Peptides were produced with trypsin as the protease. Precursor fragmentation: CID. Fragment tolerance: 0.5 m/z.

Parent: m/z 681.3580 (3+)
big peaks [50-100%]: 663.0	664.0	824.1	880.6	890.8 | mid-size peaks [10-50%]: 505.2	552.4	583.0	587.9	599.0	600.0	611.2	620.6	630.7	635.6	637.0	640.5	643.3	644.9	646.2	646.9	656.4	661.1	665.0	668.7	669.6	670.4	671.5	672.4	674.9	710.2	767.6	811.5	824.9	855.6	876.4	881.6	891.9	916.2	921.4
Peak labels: 505.2: y4, 552.4: y9++, 710.2: y11++, 767.6: y12++, 824.1: y13++, 876.4: y7, 880.6: y14++, 916.2: y15++
Sequence: NPALLDWEVKEEIMNLK
Assignment confidence: firm
Other contenders: none in contention
Elemental formula: C92H148N22O28S; Monoisotopic mass: 2041.0554 Da; Intensity explained: 24%; Precursor neutral mass: 2041.052 Da